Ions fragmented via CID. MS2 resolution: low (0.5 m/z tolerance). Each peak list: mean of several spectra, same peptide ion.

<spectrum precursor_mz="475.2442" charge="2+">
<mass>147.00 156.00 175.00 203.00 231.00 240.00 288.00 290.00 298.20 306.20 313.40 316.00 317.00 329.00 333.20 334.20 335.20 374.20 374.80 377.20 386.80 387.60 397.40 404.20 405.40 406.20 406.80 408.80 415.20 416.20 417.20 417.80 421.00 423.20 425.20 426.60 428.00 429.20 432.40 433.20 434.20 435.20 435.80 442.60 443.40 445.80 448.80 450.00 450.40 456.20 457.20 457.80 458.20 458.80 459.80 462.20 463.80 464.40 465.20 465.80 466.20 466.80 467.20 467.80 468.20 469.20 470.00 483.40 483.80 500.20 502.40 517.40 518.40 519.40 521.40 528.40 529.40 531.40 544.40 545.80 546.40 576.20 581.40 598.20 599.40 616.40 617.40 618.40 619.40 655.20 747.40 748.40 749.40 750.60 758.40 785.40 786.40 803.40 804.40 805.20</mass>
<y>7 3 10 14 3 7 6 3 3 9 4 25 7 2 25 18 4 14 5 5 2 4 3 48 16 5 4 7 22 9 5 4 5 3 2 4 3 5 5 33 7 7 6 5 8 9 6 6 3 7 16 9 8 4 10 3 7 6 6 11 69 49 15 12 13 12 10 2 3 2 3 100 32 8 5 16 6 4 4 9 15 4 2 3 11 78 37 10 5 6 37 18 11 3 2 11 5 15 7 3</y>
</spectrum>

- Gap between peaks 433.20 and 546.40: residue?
  The gap comes to 113.20. The residue that fits is leucine or isoleucine (L/I), residue mass 113.08.

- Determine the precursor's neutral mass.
  The expression (m/z − 1.00728) × 2 evaluates to 948.474 Da.

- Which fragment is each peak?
  147.00	y1+
175.00	a2+
203.00	b2+
306.20	a3+
333.20	y2+
374.20	y6++
404.20	y3+
405.40	y3+ 13C
415.20	b4-H2O+
416.20	b4-H2O+ 13C
433.20	b4+
434.20	b4+ 13C
466.20	parent-H2O++
517.40	y4+
518.40	y4+ 13C
528.40	b5-H2O+
529.40	b5-H2O+ 13C
546.40	b5+
599.40	b6-H2O+ or y5-NH3+
616.40	y5+
747.40	y6+
748.40	y6+ 13C
785.40	b7-H2O+
786.40	b7-H2O+ 13C
803.40	b7+
804.40	b7+ 13C

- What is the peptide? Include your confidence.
  DSMVLAWK (0.99)

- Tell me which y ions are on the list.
  y1, y2, y3, y4, y5 and y6.

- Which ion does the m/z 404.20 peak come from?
  You are looking at y3+ at m/z 404.20, which corresponds to the last 3 residues (AWK), charge 1+.